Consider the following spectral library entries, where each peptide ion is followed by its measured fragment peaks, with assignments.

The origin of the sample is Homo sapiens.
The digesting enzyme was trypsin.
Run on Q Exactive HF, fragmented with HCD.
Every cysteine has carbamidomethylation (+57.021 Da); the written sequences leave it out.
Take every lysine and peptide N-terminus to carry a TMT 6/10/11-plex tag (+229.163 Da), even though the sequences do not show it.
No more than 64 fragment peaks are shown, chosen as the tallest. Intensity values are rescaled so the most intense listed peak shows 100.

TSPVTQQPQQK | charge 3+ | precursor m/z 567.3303
110.072 13,
115.087 11,
119.082 9,
146.093 5,
173.150 8,
175.119 8,
176.160 7,
186.153 5,
188.160 8,
195.076 7,
198.124 7 = int QP-CO,
209.092 5,
212.103 7 = int TQ-H2O,
226.119 19 = int QP,
230.114 17 = int TQ,
230.170 100 = intact tag,
230.177 14,
239.114 8,
240.098 11,
244.158 26 = y2-NH3++,
248.181 19,
248.187 6,
258.155 11,
273.212 7,
298.211 7,
301.207 11,
307.695 9,
331.218 15 = b1,
349.207 5,
356.713 6 = y4-NH3++,
365.226 7 = y4++,
367.230 5,
376.276 55 = y1,
390.254 7 = a2,
400.239 11 = b2-H2O,
418.250 72 = b2,
429.266 5,
438.266 6,
453.302 5,
485.293 5,
486.324 5 = y2-H2O,
487.308 21 = a3,
504.334 49 = y2,
516.297 7,
534.822 9,
535.324 11,
586.377 33 = a4,
614.371 58 = b4,
629.382 6,
632.393 20 = y3,
671.394 7,
687.423 7 = a5,
697.408 19 = b5-H2O,
715.419 23 = b5,
729.446 60 = y4,
732.445 9,
815.482 6 = a6,
840.475 6 = y5-NH3,
843.477 15 = b6,
860.504 6,
903.548 6,
971.537 5 = b7,
974.584 10,
975.585 17
Estimated confidence: 0.99

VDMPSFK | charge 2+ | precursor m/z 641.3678
110.072 73,
115.087 5,
116.071 4,
120.081 25 = imm. F,
136.076 35,
155.126 4,
158.092 7,
159.092 5,
173.150 9,
175.119 20,
176.166 6,
185.128 4,
186.153 11,
188.160 6,
188.166 7,
209.216 5,
209.222 4,
230.170 100 = intact tag,
230.176 46,
248.181 43,
248.187 8,
277.169 4,
287.171 8,
301.169 5,
301.215 7,
301.243 9 = a1,
329.238 11 = b1,
343.254 4,
365.690 5,
372.281 4,
376.275 25 = y1,
384.296 14,
400.276 4,
414.298 9,
430.210 7,
444.265 46 = b2,
447.313 5,
463.307 6,
464.270 5,
478.286 4,
485.344 14,
499.344 4,
523.344 8 = y2,
536.307 4,
547.312 4 = a3,
553.309 5,
553.331 9,
559.335 8,
575.307 7 = b3,
577.285 4,
577.358 15,
598.428 6,
600.393 5,
601.330 5,
610.377 5 = y3,
676.428 8,
690.437 5,
705.403 5,
707.429 23 = y4,
805.472 9,
838.469 8 = y5,
953.496 4 = y6,
1025.555 5,
1127.609 12
Estimated confidence: 0.99

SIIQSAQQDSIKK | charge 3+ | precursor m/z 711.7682
110.072 20,
120.081 9,
155.126 6,
173.150 8,
175.156 3,
176.160 6,
186.153 10,
188.160 7,
225.098 3,
230.170 100 = intact tag,
230.176 7,
248.181 64,
248.187 5,
289.207 12 = a1,
313.244 3,
317.202 39 = b1,
376.276 36 = y1,
384.296 8,
402.291 17 = a2,
412.276 4 = b2-H2O,
430.286 41 = b2,
467.329 31 = y4++,
481.349 3,
489.360 14,
515.376 6 = a3,
539.321 8,
543.371 30 = b3,
556.299 4,
578.400 9,
579.416 5,
581.866 3,
604.387 7,
605.346 5,
643.434 4 = a4,
671.429 24 = b4,
676.382 5,
706.094 4 = prec-NH3+++,
719.414 7,
731.935 5 = y9++,
732.416 5,
733.534 12 = y2,
740.450 7 = b5-H2O,
746.387 4,
758.461 13 = b5,
773.436 7,
775.523 6,
776.524 8,
778.533 6,
779.531 9,
792.945 3,
795.964 4 = y10++,
811.488 4 = b6-H2O,
829.499 9 = b6,
852.506 4 = y11++,
933.649 10 = y4,
957.557 6 = b7,
988.085 5,
988.585 10,
1048.677 5 = y5,
1077.636 3,
1176.734 4 = y6,
1200.642 9 = b9,
1462.864 4 = y9,
1825.048 3
Estimated confidence: 0.99